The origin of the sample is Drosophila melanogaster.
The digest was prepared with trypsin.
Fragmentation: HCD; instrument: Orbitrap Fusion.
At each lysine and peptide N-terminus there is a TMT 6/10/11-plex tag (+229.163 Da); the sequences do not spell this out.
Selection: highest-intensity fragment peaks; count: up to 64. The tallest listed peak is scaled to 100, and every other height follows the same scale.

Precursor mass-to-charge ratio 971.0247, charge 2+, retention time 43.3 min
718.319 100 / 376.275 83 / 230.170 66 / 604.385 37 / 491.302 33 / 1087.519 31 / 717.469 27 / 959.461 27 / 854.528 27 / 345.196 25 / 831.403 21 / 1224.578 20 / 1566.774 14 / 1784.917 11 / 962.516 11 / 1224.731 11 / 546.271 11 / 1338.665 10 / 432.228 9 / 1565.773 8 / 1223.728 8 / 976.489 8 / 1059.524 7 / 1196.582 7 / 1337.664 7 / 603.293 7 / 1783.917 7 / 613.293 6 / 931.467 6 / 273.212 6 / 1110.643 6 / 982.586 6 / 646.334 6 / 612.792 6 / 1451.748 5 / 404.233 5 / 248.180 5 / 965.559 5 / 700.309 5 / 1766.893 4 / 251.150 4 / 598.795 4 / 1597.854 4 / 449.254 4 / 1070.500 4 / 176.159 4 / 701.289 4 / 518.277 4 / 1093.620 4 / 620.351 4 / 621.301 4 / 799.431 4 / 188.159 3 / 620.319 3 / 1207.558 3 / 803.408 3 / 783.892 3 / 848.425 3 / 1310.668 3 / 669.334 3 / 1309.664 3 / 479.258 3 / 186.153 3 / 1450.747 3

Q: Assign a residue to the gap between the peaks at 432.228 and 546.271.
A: Between the peaks lies a gap of 114.043, matching asparagine (N), for which the residue mass is 114.043.

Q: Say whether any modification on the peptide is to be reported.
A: No, none to report.

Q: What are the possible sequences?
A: DSNGDIQQHLIDK - very strong, 99%

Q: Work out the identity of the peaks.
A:
230.170  cleaved tag
251.150  int. HL
345.196  b1
376.275  y1
404.233  a2
432.228  b2
479.258  int. HLID
491.302  y2
518.277  a3
546.271  b3
603.293  b4
604.385  y3
612.792  b9^2+
613.293  b9^2+ M+1
669.334  b10^2+
700.309  b5-H2O
701.289  b5-NH3
717.469  y4
718.319  b5
803.408  a6
831.403  b6
854.528  y5
931.467  a7
959.461  b7
962.516  precursor-NH3^2+
965.559  y6-NH3
982.586  y6
1059.524  a8
1070.500  b8-NH3
1087.519  b8
1093.620  y7-NH3
1110.643  y7
1196.582  a9
1207.558  b9-NH3
1223.728  y8
1224.578  b9
1224.731  y8 M+1
1309.664  a10
1310.668  a10 M+1
1337.664  b10
1338.665  b10 M+1
1450.747  b11
1565.773  b12
1566.774  b12 M+1

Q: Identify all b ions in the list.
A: b1, b2, b3, b4, b5, b6, b7, b8, b9, b10, b11 and b12.

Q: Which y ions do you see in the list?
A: y1, y2, y3, y4, y5, y6, y7 and y8.